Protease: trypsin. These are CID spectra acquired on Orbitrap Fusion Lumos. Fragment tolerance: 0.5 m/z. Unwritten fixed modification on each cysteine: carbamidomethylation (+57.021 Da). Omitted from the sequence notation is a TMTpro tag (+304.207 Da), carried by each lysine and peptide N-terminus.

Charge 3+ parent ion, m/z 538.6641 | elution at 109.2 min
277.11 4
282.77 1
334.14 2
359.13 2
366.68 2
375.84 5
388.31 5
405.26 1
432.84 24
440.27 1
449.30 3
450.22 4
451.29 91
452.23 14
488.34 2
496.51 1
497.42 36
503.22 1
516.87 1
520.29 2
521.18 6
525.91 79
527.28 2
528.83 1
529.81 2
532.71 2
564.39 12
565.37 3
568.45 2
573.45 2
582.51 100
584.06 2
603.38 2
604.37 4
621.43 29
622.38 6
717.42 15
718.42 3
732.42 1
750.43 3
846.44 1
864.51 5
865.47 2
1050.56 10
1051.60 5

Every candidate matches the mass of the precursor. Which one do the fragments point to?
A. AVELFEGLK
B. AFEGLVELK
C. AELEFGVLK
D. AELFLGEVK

Selected: A, AVELFEGLK. Number of matched b and y ions: 11 for A, 5 for B, 5 for C and 2 for D.

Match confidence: confident, 99%
Fragment ions: 451.29: y(1), 564.39: y(2), 621.43: y(3), 750.43: y(4), 375.84: y(4)(2+), 449.30: y(5)(2+), 717.42: b(4), 359.13: b(4)(2+), 864.51: b(5), 432.84: b(5)(2+), 497.42: b(6)(2+), 1050.56: b(7), 525.91: b(7)(2+), 582.51: b(8)(2+), 603.38: y(3)-18, 488.34: b(6)-18(2+), 573.45: b(8)-18(2+), 532.71: prec-18(3+), 452.23: y(1) 13C, 565.37: y(2) 13C, 622.38: y(3) 13C, 718.42: b(4) 13C, 865.47: b(5) 13C, 1051.60: b(7) 13C